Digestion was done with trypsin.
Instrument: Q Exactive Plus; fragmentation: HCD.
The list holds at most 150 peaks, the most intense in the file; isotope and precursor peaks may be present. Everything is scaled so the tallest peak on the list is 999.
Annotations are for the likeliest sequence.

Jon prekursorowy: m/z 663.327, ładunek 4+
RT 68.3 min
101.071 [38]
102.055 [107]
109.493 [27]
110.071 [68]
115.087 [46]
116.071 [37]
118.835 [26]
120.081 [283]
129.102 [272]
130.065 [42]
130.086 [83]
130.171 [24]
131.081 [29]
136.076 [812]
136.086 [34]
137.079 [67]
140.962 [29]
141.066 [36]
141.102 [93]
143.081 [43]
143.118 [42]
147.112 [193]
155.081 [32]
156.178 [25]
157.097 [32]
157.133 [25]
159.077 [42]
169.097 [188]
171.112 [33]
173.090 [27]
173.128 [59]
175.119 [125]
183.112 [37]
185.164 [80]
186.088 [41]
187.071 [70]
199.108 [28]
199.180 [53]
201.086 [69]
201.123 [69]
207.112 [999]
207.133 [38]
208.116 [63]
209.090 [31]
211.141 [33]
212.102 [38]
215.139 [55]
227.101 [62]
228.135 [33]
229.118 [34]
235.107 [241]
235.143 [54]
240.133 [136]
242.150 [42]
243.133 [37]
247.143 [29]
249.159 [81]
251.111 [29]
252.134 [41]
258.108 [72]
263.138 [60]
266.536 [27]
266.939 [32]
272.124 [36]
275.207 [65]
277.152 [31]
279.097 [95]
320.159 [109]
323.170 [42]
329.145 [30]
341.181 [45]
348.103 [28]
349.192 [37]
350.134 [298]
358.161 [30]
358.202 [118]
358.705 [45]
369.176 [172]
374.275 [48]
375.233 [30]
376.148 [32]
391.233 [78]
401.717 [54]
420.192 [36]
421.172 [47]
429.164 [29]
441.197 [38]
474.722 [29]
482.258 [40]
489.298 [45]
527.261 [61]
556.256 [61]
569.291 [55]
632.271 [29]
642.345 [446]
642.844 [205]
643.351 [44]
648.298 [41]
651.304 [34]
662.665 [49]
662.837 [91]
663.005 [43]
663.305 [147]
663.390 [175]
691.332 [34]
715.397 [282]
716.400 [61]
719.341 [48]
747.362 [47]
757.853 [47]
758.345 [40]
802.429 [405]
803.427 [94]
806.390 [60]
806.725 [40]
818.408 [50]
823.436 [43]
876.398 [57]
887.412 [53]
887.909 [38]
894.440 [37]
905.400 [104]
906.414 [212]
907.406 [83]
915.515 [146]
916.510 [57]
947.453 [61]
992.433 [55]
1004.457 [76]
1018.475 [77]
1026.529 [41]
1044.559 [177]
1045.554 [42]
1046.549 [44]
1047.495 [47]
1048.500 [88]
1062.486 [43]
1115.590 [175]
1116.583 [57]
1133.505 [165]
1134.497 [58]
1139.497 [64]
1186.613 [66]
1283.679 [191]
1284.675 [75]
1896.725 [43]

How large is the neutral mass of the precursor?
Result 2649.279 Da; calc: (m/z − 1.00728) × 4.

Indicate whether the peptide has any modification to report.
Negative.

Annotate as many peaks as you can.
207.112 (a2), 136.076 (imm(Y)), 642.345 (y12(2+)), 802.429 (y7), 350.134 (b3), 120.081 (imm(F)), 715.397 (y6), 129.102 (y1-H2O), 235.107 (b2), 642.844 (y12(2+) isotope), 147.112 (y1), 1283.679 (y12), 169.097 (int(PA)), 1044.559 (y9), 1115.590 (y10), 369.176 (int(EPAA)), 915.515 (y8), 240.133 (int(PAA)), 358.202 (y6(2+)), 102.055 (imm(E)), 279.097 (int(YD)), 803.427 (y7 isotope), 141.102 (int(PA-CO)), 130.086 (y1-NH3), 1284.675 (y12 isotope), 258.108 (int(DAA)), 187.071 (int(DA)), 201.086 (int(AE)), 201.123 (int(LS)), 137.079 (imm(Y) isotope), 275.207 (y2), 1139.497 (b11), 208.116 (a2 isotope), 227.101 (int(EP)), 716.400 (y6 isotope), 173.128 (int(LS-CO)), 992.433 (b10), 215.139 (int(EL-CO)), 569.291 (int(PEDVK)), 401.717 (y7(2+)), 374.275 (y3), 421.172 (b4), 115.087 (int(AA-CO)), 489.298 (y4), 358.705 (y6(2+) isotope), 643.351 (y12(2+) 2nd isotope), 1046.549 (y9 2nd isotope), 143.081 (int(AA)), 1045.554 (y9 isotope), 159.077 (int(DA-CO)), 186.088 (int(AGG)), 482.258 (int(PAAEL)), 441.197 (int(PEDV)), 183.112 (int(LS-H2O)), 349.192 (y6-H2O(2+)), 243.133 (int(EL)), 272.124 (int(AAE)), 229.118 (int(VE)), 209.090 (int(EP-H2O)), 247.143 (int(FV)), 199.108 (int(EP-CO)), 173.090 (int(AE-CO))

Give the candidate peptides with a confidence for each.
* AYDAAGGKEEFVEPAAELSPEDVKK, almost certain

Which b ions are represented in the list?
b2, b3, b4, b10 and b11.

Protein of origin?
Sugar phosphate transporter domain-containing protein (Mp_1g12880, A0AAF6APJ1), residues 98 to 122; number of other genes with the same peptide: 1.

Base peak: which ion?
The peak at m/z 207.112 is assigned to a2, which represents the first 2 residues (AY), charge 1+, minus CO.